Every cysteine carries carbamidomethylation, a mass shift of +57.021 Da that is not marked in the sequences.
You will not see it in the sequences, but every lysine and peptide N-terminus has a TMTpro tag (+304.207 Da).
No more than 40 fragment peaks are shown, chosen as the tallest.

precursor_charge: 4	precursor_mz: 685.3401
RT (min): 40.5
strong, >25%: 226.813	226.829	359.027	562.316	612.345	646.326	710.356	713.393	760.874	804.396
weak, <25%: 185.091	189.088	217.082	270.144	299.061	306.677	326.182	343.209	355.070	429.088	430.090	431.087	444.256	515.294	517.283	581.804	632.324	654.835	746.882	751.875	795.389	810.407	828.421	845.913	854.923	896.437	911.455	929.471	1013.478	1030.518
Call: AADIRSDEEQTSTTTDTPATPAR
Confidence: very strong
Bonds covered: 15 of 22; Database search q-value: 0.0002; Order not shown by the fragments: A1-D3, I4-D7, P21-R23
Labelled peaks:
int TS 189.088
int TD 217.082
int TPA 270.144
y(6)^2 306.677
y(3)-NH3 326.182
y(3) 343.209
y(4) 444.256
y(5) 515.294
b(7)^2 517.283
b(3) 562.316
b(8)^2 581.804
y(6) 612.345
b(9)^2 646.326
b(10)^2 710.356
y(7) 713.393
b(11)-H2O^2 751.875
b(11)^2 760.874
b(12)-H2O^2 795.389
b(12)^2 804.396
y(8)-H2O 810.407
y(8) 828.421
b(13)-H2O^2 845.913
b(13)^2 854.923
b(14)-H2O^2 896.437
y(9)-H2O 911.455
y(9) 929.471
b(16)^2 1013.478
y(10) 1030.518

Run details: Digest: trypsin. What were the spectra measured on? Orbitrap Fusion Lumos.